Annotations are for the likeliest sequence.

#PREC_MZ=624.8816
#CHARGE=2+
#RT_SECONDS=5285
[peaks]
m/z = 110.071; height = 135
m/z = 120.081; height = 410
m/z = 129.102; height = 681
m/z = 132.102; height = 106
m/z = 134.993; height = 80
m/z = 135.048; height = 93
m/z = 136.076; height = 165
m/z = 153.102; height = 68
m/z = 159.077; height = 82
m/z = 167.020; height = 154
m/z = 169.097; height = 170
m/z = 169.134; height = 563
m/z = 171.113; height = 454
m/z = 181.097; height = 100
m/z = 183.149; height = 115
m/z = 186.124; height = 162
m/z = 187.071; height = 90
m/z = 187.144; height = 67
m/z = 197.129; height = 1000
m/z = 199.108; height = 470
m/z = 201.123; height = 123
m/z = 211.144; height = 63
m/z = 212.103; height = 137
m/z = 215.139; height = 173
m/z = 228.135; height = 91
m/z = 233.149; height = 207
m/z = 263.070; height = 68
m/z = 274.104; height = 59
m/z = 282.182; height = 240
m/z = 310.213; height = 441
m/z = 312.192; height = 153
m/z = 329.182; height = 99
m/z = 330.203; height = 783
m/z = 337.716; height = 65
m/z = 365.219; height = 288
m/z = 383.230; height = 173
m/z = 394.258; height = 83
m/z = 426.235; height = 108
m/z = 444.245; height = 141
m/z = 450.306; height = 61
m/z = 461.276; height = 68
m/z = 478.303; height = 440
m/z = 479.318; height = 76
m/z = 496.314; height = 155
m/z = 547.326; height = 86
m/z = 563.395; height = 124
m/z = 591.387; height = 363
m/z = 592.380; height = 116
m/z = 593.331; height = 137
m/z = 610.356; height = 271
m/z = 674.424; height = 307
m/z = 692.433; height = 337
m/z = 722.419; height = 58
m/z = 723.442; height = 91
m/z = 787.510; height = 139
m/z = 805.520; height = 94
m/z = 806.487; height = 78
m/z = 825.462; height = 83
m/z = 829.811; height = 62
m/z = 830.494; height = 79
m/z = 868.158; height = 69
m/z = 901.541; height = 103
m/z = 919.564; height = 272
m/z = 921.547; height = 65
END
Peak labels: y1 at 132.102, y2 at 233.149, y3 at 330.203, y4 at 444.245, b2 at 197.129, b3 at 310.213, b5 at 478.303, b6 at 591.387, b7 at 692.433, b8 at 805.520, b9 at 919.564, y2-H2O at 215.139, y3-H2O at 312.192, y4-H2O at 426.235, y9-H2O at 921.547, b7-H2O at 674.424, b8-H2O at 787.510, a2 at 169.134, a5 at 450.306, a6 at 563.395, int(PA) at 169.097, int(PT-CO) at 171.113, int(PT-H2O) at 181.097, int(LP-CO) at 183.149, int(PT) at 199.108, int(LP) at 211.144, int(NP) at 212.103, int(IN) at 228.135, int(LPA) at 282.182, int(TIN) at 329.182, int(PALT) at 383.230, int(PALTI) at 496.314, int(PALTIN) at 610.356
Candidate: PVLPALTINPTI
Confidence: 99%
Modifications: none
Formula: C59H101N13O16
Theoretical neutral mass: 1247.7489 Da
Explained intensity: 68%
Cleavages seen: 9 of 11
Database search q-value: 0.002
Source protein: Dual specificity mitogen-activated protein kinase kinase 2 (MAP2K2, P36507)
Position in protein: 7-18

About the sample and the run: Species in the dataset: Escherichia coli and Homo sapiens. Recorded for this sample: strain: A549; material: cells. Which protease was used? None; the peptides were measured undigested. Precursors were fragmented using HCD; instrument: Orbitrap Exploris 480.